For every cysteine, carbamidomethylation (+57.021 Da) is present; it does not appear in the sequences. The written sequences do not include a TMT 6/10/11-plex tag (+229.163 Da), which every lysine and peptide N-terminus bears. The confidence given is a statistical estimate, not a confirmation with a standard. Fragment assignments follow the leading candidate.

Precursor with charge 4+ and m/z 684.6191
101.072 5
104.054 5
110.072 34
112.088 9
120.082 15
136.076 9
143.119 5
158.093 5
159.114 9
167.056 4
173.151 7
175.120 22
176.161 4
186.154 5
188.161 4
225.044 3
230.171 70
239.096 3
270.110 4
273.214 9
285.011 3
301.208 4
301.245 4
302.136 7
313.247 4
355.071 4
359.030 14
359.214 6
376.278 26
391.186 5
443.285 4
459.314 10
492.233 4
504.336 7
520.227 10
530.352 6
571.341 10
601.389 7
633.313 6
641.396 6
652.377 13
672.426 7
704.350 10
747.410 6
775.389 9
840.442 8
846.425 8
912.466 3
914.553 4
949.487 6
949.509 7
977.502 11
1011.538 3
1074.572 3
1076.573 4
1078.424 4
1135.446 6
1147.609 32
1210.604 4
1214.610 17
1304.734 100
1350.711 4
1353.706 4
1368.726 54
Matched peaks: 376.278 -> y1 +K | 504.336 -> y2 +Q | 641.396 -> y3 +H | 301.208 -> b1 +A | 443.285 -> b3 +AA | 571.341 -> b4 +Q | 840.442 -> b7 +PGD | 977.502 -> b8 +H | 1076.573 -> b9 +V | 273.214 -> a1 | 949.509 -> a8 | 270.110 -> int. PGD | 101.072 -> Imm-Q | 104.054 -> Imm-M | 110.072 -> Imm-H | 120.082 -> Imm-F | 230.171 -> intact tag
Possible peptides:
#1 AAAQPGDHVLVMSNGGFGGVHQK (prob. 90%)
Elemental formula: C114[13C]8H193N33[15N]2O34S | Monoisotopic mass: 2734.4379 Da | Precursor mass error: +3.4 ppm | Explained intensity: 32% | Source protein: UDP-N-acetylmuramate--L-alanyl-gamma-D-glutamyl-meso-2,6-diaminoheptandioate ligase (murC1, Q0K6X9) | Protein positions: 428-450 | Stretches of unproven order: P5-D7, L10-V20

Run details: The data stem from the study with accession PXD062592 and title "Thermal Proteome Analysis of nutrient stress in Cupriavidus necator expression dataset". The sample was prepared from Cupriavidus necator H16. Sample details: strain: H16; material: cells. Cleaved with trypsin. The instrument in this experiment was Q Exactive. Charge deconvolution was applied to those fragments whose charge was readable.